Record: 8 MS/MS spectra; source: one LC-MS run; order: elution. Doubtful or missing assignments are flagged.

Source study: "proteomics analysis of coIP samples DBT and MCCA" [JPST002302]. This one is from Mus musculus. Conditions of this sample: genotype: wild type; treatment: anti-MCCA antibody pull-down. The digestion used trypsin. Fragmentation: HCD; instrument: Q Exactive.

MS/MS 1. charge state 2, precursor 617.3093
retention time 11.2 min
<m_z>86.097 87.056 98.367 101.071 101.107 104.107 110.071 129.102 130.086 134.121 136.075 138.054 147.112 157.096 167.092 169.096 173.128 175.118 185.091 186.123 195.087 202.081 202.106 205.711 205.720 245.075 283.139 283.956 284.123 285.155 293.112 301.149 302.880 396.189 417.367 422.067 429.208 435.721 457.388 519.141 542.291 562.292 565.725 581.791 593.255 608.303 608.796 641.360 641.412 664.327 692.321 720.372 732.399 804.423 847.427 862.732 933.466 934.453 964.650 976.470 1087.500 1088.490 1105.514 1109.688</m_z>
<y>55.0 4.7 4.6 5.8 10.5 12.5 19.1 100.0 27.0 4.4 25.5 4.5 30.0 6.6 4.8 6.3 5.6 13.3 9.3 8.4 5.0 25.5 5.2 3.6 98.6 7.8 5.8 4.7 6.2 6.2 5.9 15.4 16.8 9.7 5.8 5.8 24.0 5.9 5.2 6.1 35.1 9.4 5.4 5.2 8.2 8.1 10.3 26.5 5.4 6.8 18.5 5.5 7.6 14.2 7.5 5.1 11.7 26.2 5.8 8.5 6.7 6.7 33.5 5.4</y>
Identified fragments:
147.112,y1
429.208,y4
542.291,y5
641.360,y6
804.423,y7
933.466,y8
1105.514,y10
186.123,b2
301.149,b3
593.255,b5
692.321,b6
976.470,b9
1087.500,b10
129.102,y1-H2O
130.086,y1-NH3
1088.490,y10-NH3
169.096,b2-NH3
283.139,b3-H2O
284.123,b3-NH3
101.107,a1
664.327,a6
608.303,precursor-H2O 2+
608.796,precursor-NH3 2+
245.075,internal DE
285.155,internal ING
293.112,internal EY
396.189,internal INGQ(-17.03)
86.097,imm. L/I
87.056,imm. N
136.075,imm. Y
Possible identities:
1. KGDEYVINGQ(-17.03)K [0.55]
2. KGDEYVIN(-17.03)GQK [0.20]
3. anything else [0.25]
These differ only in where the modification sits.
Observed mass: 1232.604 Da

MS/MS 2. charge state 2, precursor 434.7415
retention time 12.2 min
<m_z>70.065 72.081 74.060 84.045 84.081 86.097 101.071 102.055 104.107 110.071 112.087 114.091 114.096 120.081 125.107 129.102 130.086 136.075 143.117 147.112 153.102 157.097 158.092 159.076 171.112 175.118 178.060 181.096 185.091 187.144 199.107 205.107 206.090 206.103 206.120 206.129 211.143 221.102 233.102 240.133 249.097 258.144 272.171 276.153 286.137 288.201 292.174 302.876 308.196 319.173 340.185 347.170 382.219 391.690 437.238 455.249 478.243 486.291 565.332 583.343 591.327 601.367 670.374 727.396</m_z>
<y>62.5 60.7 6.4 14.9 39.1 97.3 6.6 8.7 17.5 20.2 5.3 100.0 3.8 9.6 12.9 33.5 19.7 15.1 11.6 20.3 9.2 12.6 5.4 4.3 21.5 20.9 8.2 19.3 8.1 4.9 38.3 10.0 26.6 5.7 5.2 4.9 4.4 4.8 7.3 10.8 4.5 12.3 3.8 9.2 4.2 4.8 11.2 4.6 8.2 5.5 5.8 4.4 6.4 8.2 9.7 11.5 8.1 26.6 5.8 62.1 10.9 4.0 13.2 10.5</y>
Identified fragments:
147.112,y1
276.153,y2
486.291,y4
583.343,y5
292.174,y5 2+
670.374,y6
727.396,y7
199.107,b2
286.137,b3
129.102,y1-H2O
130.086,y1-NH3
565.332,y5-H2O
181.096,b2-H2O
114.091,a1
171.112,a2
258.144,a3
157.097,internal SP-CO
185.091,internal SP
211.143,internal PL
308.196,internal PPL
340.185,internal PLE
437.238,internal PPLE
70.065,imm. P
72.081,imm. V
84.045,imm. E-H2O
84.081,imm. K-NH3
86.097,imm. L/I
102.055,imm. E
Possible identities:
1. (+42.01)-VGSPPLEK [0.85]
2. anything else [0.15]
Molecular formula: C39H65N9O13
Precursor mass error: -2.0 ppm
Taxon: Mus musculus
Observed mass: 867.468 Da
Order not shown by the fragments: P5-L6

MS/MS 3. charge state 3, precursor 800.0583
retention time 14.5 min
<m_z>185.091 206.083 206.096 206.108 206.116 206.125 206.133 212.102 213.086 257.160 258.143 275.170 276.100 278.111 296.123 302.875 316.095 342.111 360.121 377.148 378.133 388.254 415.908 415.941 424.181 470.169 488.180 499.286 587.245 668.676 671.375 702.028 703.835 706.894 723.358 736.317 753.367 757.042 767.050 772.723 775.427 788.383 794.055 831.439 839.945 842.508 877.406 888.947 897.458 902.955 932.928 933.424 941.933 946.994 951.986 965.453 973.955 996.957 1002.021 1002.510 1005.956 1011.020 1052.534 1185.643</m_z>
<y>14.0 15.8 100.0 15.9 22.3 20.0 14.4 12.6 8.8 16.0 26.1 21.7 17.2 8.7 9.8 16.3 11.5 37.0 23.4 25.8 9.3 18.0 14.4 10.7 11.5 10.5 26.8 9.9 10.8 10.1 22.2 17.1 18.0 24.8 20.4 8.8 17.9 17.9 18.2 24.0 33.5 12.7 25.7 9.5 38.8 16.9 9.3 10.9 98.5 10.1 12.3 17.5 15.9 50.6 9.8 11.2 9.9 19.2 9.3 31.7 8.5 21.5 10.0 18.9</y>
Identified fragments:
275.170,y2
388.254,y3
1185.643,y10
671.375,y11 2+
706.894,y12 2+
775.427,y13 2+
839.945,y14 2+
897.458,y15 2+
946.994,y16 2+
1011.020,y17 2+
723.358,y18 3+
757.042,y19 3+
378.133,b3
877.406,b15 2+
941.933,b16 2+
1005.956,b17 2+
257.160,y2-H2O
258.143,y2-NH3
499.286,y4-NH3
831.439,y14-NH3 2+
888.947,y15-NH3 2+
1002.021,y17-H2O 2+
1002.510,y17-NH3 2+
213.086,b2-H2O
360.121,b3-H2O
488.180,b4-H2O
587.245,b5-H2O
932.928,b16-H2O 2+
933.424,b16-NH3 2+
996.957,b17-H2O 2+
794.055,precursor-H2O 3+
276.100,internal M(+15.99)Q
377.148,internal TM(+15.99)Q
Possible identities:
1. Q(+0.98)TM(+15.99)QVDEHARPQTTLEQLQK [0.98]
Molecular formula: C99H164N30O37S
Precursor mass error: -2.7 ppm
Taxon: Mus musculus
Observed mass: 2397.153 Da
Order not shown by the fragments: P11-L15, Q19-K20

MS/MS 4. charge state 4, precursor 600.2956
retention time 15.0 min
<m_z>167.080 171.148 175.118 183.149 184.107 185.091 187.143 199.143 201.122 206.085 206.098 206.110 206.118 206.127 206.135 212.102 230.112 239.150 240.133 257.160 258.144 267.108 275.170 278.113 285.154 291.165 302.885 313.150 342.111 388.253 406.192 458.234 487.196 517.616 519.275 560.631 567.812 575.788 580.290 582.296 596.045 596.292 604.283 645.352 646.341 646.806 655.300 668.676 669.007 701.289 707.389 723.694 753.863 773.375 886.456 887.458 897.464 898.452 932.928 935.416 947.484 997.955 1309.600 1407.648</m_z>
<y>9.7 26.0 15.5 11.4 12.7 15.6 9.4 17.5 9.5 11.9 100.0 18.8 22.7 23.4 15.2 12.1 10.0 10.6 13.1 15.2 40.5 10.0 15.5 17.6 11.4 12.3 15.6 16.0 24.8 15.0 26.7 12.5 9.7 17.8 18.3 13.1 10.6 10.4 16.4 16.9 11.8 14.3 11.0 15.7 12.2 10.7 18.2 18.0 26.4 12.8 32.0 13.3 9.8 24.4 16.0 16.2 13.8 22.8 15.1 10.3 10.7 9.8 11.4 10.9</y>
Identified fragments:
275.170,y2
388.253,y3
646.341,y5
707.389,y12 2+
517.616,y13 3+
560.631,y14 3+
947.484,y16 2+
723.694,y18 3+
230.112,b2
604.283,b5
1309.600,b11
655.300,b11 2+
257.160,y2-H2O
258.144,y2-NH3
212.102,b2-H2O
313.150,b3-CH4SO
487.196,b4-H2O
701.289,b6-H2O
932.928,b16-NH3 2+
596.045,precursor-NH3 4+
596.292,precursor-NH3 4+ isotope
Possible identities:
1. QTM(+15.99)QVDEHARPQTTLEQ(+0.98)LQK [0.65]
2. QTM(+15.99)QVDEHARPQ(+0.98)TTLEQLQK [0.30]
These differ only in where the modification sits.
Taxon: Mus musculus
Observed mass: 2397.153 Da

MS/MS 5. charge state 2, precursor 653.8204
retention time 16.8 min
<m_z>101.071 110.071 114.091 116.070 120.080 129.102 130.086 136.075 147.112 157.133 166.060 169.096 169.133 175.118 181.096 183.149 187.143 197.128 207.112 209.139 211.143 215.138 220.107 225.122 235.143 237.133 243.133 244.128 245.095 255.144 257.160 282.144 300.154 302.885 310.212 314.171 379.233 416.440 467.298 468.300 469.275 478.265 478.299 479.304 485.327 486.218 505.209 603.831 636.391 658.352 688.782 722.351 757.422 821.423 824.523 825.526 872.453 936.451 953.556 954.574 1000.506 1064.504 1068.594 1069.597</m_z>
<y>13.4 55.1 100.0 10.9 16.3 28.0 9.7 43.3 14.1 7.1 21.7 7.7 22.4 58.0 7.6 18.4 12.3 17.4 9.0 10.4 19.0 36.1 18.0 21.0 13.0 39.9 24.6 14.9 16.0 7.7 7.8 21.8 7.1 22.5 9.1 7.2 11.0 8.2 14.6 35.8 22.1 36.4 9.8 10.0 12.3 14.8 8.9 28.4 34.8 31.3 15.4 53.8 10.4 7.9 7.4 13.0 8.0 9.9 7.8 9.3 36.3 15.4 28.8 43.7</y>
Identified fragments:
147.112,y1
478.265,y4
722.351,y6
821.423,y7
936.451,y8
1064.504,y10
243.133,b2
300.154,b3
486.218,b5
129.102,y1-H2O
130.086,y1-NH3
658.352,y6-CH4SO
757.422,y7-CH4SO
872.453,y8-CH4SO
1000.506,y10-CH4SO
225.122,b2-H2O
282.144,b3-H2O
114.091,a1
215.138,a2
505.209,internal PM(+15.99)PY
136.075,imm. Y
Possible identities:
1. (+42.01)-VTGADVPM(+15.99)PYAK [0.80]
2. (+42.01)-VTGADVP(+15.99)MPYAK [0.05]
3. anything else [0.15]
These differ only in where the modification sits.
Taxon: Mus musculus
Observed mass: 1305.626 Da

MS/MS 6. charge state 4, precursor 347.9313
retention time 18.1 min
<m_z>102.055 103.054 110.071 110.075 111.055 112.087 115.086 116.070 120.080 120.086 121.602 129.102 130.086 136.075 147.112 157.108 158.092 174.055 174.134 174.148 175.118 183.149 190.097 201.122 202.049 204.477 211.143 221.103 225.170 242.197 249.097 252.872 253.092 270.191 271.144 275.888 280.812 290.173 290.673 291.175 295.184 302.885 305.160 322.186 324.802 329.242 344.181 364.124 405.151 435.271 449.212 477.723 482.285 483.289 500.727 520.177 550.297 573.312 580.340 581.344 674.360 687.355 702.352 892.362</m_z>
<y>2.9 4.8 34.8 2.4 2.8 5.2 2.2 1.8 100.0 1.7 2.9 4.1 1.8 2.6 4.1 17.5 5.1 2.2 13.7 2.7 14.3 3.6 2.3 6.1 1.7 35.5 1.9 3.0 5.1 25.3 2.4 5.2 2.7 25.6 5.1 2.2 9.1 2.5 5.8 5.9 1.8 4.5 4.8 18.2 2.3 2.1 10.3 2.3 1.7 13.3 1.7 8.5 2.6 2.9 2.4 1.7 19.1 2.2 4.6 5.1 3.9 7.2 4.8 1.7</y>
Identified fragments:
175.118,y1
322.186,y2
435.271,y3
550.297,y4
687.355,y5
344.181,y5 2+
270.191,b2
573.312,b5
702.352,b6
477.723,b8 2+
157.108,y1-H2O
158.092,y1-NH3
305.160,y2-NH3
242.197,a2
674.360,a6
253.092,internal HD
102.055,imm. E
110.071,imm. H
112.087,imm. R-NH3
120.080,imm. F
Possible identities:
1. RIFS(-18.01)SEHDIFR [0.35]
2. RIFSS(-18.01)EHDIFR [0.35]
3. RIFSSE(-18.01)HDIFR [0.15]
These differ only in where the modification sits.
Taxon: Mus musculus
Observed mass: 1387.696 Da

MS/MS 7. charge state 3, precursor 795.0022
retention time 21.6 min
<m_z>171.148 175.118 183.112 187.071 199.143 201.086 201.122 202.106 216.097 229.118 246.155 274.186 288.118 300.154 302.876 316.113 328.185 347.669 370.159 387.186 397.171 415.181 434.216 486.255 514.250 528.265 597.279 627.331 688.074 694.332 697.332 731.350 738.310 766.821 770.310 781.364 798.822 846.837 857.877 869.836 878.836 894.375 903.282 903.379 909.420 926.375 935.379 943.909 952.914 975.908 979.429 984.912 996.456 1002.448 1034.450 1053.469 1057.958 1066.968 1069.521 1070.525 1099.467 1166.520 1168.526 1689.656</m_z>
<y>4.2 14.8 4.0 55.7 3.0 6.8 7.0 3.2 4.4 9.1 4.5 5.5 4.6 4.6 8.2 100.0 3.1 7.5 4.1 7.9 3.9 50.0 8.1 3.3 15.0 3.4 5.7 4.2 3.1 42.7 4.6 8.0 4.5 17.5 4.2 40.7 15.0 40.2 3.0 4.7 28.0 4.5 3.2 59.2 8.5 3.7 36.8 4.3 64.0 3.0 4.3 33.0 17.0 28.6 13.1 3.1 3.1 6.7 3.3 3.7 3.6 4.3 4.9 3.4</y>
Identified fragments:
175.118,y1
274.186,y2
434.216,y3
597.279,y4
694.332,y5
347.669,y5 2+
781.364,y6
909.420,y7
996.456,y8
770.310,y13 2+
798.822,y14 2+
878.836,y15 2+
935.379,y16 2+
984.912,y17 2+
1034.450,y18 2+
187.071,b2
316.113,b3
415.181,b4
514.250,b5
627.331,b6
1002.448,b10
1689.656,b16
979.429,y8-NH3
1166.520,y10-CH4SO
738.310,y13-CH4SO 2+
766.821,y14-CH4SO 2+
846.837,y15-CH4SO 2+
869.836,y15-H2O 2+
903.379,y16-CH4SO 2+
926.375,y16-H2O 2+
952.914,y17-CH4SO 2+
975.908,y17-H2O 2+
397.171,b4-H2O
288.118,a3
387.186,a4
486.255,a5
171.148,internal VV-CO
199.143,internal VV
201.086,internal AE
201.122,internal EV-CO
216.097,internal SQ
229.118,internal EV
300.154,internal AEV
328.185,internal EVV
Possible identities:
1. DAEVVLC(+57.02)GGTESM(+15.99)SQSPYC(+57.02)VR and a sodium ion in place of a proton (+21.982 Da), position not fixed by the fragments [0.90]
Taxon: Mus musculus
Observed mass: 2381.985 Da

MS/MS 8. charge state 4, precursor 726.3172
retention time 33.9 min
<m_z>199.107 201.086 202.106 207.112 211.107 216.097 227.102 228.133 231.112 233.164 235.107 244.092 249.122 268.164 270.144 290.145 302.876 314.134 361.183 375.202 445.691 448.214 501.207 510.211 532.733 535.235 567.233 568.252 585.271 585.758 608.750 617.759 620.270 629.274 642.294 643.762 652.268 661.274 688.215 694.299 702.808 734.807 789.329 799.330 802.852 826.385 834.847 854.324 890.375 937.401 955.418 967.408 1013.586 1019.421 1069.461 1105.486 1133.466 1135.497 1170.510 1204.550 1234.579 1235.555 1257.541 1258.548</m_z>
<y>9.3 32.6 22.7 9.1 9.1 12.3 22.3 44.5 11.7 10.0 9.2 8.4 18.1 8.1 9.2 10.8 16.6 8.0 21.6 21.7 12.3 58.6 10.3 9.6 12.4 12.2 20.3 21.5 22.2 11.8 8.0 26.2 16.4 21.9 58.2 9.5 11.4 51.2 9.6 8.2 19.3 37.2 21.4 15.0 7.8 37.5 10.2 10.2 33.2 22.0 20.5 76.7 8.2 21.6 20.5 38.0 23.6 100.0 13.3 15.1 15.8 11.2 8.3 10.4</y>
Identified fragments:
290.145,y2
361.183,y3
448.214,y4
585.271,y5
642.294,y6
789.329,y7
890.375,y8
445.691,y8 2+
1019.421,y9
510.211,y9 2+
1133.466,y10
567.233,y10 2+
617.759,y11 2+
661.274,y12 2+
734.807,y13 2+
799.330,y14 2+
834.847,y15 2+
228.133,b2
375.202,b3
854.324,b7
967.408,b8
1135.497,b10
216.097,y4-NH3 2+
568.252,y5-NH3
955.418,y9-CH4SO
501.207,y9-H2O 2+
1069.461,y10-CH4SO
535.235,y10-CH4SO 2+
1170.510,y11-CH4SO
585.758,y11-CH4SO 2+
608.750,y11-H2O 2+
1257.541,y12-CH4SO
629.274,y12-CH4SO 2+
652.268,y12-H2O 2+
702.808,y13-CH4SO 2+
802.852,y15-CH4SO 2+
211.107,b2-NH3
201.086,internal AE
207.112,internal FS-CO
235.107,internal FS
244.092,internal NE
268.164,internal PAV
1258.548,y12-CH4SO isotope
Possible identities:
1. LNFLSPELPAVAEFSTNETM(+15.99)GHSADR plus an iron(III) ion in place of three protons (+52.911 Da), site not determined [0.90]
Taxon: Mus musculus
Observed mass: 2901.240 Da